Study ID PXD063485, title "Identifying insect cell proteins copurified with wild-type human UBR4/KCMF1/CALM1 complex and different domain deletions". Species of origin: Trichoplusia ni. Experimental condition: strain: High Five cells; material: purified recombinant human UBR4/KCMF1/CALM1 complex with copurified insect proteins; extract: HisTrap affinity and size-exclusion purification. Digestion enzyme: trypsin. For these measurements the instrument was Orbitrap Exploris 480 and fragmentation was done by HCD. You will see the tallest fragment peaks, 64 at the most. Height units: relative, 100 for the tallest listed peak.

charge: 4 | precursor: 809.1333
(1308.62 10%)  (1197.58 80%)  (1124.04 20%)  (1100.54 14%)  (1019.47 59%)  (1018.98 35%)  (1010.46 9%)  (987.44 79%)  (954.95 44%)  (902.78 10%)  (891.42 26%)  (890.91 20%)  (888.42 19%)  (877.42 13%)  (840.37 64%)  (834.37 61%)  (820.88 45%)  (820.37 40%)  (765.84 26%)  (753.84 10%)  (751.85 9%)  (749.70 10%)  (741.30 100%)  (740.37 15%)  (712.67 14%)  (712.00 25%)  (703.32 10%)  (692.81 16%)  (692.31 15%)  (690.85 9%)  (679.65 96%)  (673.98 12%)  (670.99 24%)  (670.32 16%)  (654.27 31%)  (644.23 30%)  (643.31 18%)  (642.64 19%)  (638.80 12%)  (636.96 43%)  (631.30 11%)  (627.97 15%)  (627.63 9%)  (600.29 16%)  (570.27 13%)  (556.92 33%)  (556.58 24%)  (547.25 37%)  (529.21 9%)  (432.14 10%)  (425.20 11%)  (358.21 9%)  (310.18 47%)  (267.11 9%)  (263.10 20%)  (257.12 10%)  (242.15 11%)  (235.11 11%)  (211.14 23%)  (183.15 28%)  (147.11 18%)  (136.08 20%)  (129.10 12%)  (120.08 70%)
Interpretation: FDEHDGPVRGIC[Carbamidomethyl]FHIQQPLFVSGGDDYK - almost certain
Molecular formula: C145H209N39O44S | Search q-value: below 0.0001 | Species: Trichoplusia ni | Stretches of unproven order: F1-D2, E3-H4, G6-I11, G23-D25
Annotated peaks:
120.08: immonium F
129.10: y1-18
136.08: immonium Y
147.11: y1
183.15: internal-PL-28
211.14: internal-PL
235.11: a2
242.15: internal-IQ
257.12: internal-QQ
263.10: b2
267.11: internal-EH
310.18: y2
358.21: internal-PLF
425.20: y3
529.21: b4
556.58: b14^3+
556.92: b14^3+ isotope
636.96: b16^3+
644.23: b5
654.27: y6
670.99: y17^3+
679.65: b17^3+
692.31: b12^2+
692.81: b12^2+ isotope
712.00: b18^3+
741.30: y7
749.70: b19^3+
765.84: b13^2+
834.37: b14^2+
840.37: y8
890.91: b15^2+
891.42: b15^2+ isotope
954.95: b16^2+
987.44: y9
1010.46: b17-17^2+
1018.98: b17^2+
1019.47: b17^2+ isotope
1100.54: y10
1124.04: b19^2+
1197.58: y11
1308.62: y12-17